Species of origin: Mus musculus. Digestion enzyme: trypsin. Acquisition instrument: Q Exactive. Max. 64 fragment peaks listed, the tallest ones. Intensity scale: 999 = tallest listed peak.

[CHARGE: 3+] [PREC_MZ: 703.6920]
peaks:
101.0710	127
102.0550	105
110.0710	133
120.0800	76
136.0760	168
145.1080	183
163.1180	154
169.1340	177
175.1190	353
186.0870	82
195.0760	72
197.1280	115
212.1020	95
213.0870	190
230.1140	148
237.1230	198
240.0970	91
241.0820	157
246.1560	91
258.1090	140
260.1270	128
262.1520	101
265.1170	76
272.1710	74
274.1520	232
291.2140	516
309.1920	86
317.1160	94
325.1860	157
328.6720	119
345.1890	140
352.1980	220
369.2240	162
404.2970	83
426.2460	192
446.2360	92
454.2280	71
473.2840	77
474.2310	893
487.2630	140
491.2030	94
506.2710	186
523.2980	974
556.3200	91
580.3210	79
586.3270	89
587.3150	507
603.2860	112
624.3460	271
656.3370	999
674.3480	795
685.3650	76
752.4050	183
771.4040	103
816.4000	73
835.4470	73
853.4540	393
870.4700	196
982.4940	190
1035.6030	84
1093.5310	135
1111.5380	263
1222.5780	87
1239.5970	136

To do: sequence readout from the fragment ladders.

Neutral mass 2108.054 Da (precursor m/z 703.6920, 3+).

The y series goes from the C-terminus, and its starting value is water plus a proton (19.018):
y1 175.1190: +156.1012 = R
y2 272.1710: +97.0520 = P
y3 369.2240: +97.0530 = P
y4 426.2460: +57.0220 = G
y5 523.2980: +97.0520 = P
y6 624.3460: +101.0480 = T
y7 752.4050: +128.0590 = Q
y8 853.4540: +101.0490 = T
y9 982.4940: +129.0400 = E
y10 1111.5380: +129.0440 = E
y11 1239.5970: +128.0590 = Q
The whole peptide (MH+) lies 869.46 above the last y ion, matching a gap that this step does not resolve

b ions in order from the N-terminus, measured from a proton (1.007):
b1 274.1520: +273.1447 = E with the terminal +144.10
b2 345.1890: +71.0370 = A
b3 474.2310: +129.0420 = E
b4 587.3150: +113.0840 = L/I
b5 674.3480: +87.0330 = S
b6 771.4040: +97.0560 = P
b7 870.4700: +99.0660 = V

The matching peptide is [+144.1021]-EAEISPVQEETQTPGPPR; 2108.051 Da is its calculated mass. The mass differences alone cannot distinguish L from I.

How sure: high
Peak assignments: y1 = 175.12 | y2 = 272.17 | y3 = 369.22 | y4 = 426.25 | y5 = 523.30 | y5(2+) = 262.15 | y6 = 624.35 | y7 = 752.41 | y8 = 853.45 | y9 = 982.49 | y10 = 1111.54 | y11 = 1239.60 | b1 = 274.15 | b2 = 345.19 | b3 = 474.23 | b4 = 587.32 | b5 = 674.35 | b6 = 771.40 | b7 = 870.47 | y3-NH3 = 352.20 | y5-NH3 = 506.27 | y8-H2O = 835.45 | y10-H2O = 1093.53 | y11-NH3 = 1222.58 | b5-H2O = 656.34 | a1 = 246.16 | a3 = 446.24 | internal-PV-CO = 169.13 | internal-PV = 197.13 | internal-TQ-H2O = 212.10 | internal-TQ = 230.11 | internal-QE-H2O = 240.10 | internal-QE = 258.11 | internal-PVQ = 325.19 | internal-PVQE = 454.23 | immonium Q = 101.07 | immonium E = 102.06 | intact tag = 145.11